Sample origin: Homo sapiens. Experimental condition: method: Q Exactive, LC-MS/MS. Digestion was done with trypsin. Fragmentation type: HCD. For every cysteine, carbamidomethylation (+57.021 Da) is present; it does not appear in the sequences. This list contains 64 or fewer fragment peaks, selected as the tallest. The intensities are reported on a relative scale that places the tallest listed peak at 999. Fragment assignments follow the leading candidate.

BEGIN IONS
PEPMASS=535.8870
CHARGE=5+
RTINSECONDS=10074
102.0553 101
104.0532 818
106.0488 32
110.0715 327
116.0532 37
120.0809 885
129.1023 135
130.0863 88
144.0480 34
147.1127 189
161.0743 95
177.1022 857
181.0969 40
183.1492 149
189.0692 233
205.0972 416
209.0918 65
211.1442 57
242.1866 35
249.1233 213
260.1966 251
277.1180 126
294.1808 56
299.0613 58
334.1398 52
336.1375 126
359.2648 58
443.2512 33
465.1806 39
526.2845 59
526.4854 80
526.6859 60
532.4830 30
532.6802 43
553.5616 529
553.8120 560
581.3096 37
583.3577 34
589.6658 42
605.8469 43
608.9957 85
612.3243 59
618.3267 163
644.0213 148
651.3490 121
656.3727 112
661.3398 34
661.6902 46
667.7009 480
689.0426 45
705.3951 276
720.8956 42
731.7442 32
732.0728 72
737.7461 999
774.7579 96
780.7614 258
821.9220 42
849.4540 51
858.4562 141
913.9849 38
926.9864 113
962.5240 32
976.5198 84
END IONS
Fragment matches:
102.0553: immonium E
104.0532: immonium M
110.0715: immonium H
120.0809: immonium F
129.1023: y1-H2O
130.0863: y1-NH3
147.1127: y1
161.0743: a2
177.1022: internal GF-CO
183.1492: internal PL-CO
189.0692: b2
205.0972: internal GF
211.1442: internal PL
242.1866: y2-H2O
249.1233: internal FE-CO
260.1966: y2
277.1180: internal FE
334.1398: internal GFE
336.1375: b3
359.2648: y3
465.1806: b4
532.4830: parent-NH3 5+
532.6802: parent-NH3 5+ isotope
583.3577: y5
589.6658: y16 3+
605.8469: y11 2+
644.0213: y17 3+
656.3727: y12 2+
667.7009: y18 3+
705.3951: y19 3+
720.8956: y13 2+
737.7461: y20 3+
780.7614: y21 3+
Sequence: MGFEPLAYRGLETGSREVVSHVIK
Match confidence: firm
Competing matches: none in contention
PTMs: none
Molecular formula: C119H191N33O35S
Calculated mass: 2674.3901 Da
Mass error: +3.2 ppm
Share of listed intensity explained: 73%
Species: Homo sapiens
Order not shown by the fragments: M1-G2, R9-L11, G14-V19, S20-H21